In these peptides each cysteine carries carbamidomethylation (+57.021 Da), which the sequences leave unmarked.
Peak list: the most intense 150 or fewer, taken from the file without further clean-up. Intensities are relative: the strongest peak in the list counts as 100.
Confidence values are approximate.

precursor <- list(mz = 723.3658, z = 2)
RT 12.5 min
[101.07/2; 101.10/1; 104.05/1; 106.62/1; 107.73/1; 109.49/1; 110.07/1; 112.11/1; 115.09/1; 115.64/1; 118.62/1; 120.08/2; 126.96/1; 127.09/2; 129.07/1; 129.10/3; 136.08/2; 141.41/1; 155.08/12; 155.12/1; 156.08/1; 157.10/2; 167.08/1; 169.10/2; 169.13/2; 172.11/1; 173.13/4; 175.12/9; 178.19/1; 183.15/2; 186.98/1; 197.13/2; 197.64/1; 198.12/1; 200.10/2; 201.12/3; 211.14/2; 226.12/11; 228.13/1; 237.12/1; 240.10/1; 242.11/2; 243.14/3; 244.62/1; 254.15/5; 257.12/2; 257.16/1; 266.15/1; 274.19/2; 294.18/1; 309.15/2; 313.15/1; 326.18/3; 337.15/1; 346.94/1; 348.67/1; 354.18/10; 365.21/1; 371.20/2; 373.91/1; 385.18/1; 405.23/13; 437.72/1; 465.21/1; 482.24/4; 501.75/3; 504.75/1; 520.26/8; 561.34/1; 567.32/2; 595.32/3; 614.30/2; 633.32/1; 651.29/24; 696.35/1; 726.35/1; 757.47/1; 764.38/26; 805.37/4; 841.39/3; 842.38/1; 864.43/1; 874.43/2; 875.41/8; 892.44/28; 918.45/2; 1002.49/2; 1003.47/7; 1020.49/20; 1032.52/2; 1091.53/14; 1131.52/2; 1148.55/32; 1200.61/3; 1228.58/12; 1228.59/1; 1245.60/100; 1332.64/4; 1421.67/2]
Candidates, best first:
1. LSPGAQQLMDMVR (99%)
Elemental formula: C60H104N18O19S2
Explained intensity: 81%
Backbone bonds with an ion: 12 of 12
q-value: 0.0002
Stretches of unproven order: none
Annotated peaks: y_1 (175.12), y_2 (274.19), y_3 (405.23), y_4 (520.26), y_5 (651.29), y_6 (764.38), y_7 (892.44), y_8 (1020.49), y_9 (1091.53), y_10 (1148.55), y_11 (1245.60), y_12 (1332.64), b_2 (201.12), y_2-NH3 (257.16), y_7-H2O (874.43), y_7-NH3 (875.41), y_7-H2O^2+ (437.72), y_8-NH3 (1003.47), y_8-H2O^2+ (501.75), y_10-NH3 (1131.52), y_11-NH3 (1228.58), y_11-H2O^2+ (614.30), a_2 (173.13), internal-PG-CO (127.09), internal-GA (129.07), internal-PG (155.08), internal-AQ-CO (172.11), internal-AQ (200.10), internal-PGA (226.12), internal-SPG (242.11), internal-QQ (257.12), internal-SPGA (313.15), internal-PGAQ (354.18), internal-GAQQ (385.18), internal-PGAQQ (482.24), internal-PGAQQL (595.32), immonium Q (101.07), immonium M (104.05), internal-PG 13C (156.08)

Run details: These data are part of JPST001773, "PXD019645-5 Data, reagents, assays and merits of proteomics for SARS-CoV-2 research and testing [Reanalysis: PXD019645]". Deep-scale proteomes of cell line models used in SARS-CoV-2 research (Calu-3, Caco-2, ACE2-transfected A549, Vero E6) and proteome changes upon viral infection of Vero E6 cells, reanalysed here. The protein sample was treated with trypsin for digestion. Spectra from Orbitrap Fusion Lumos.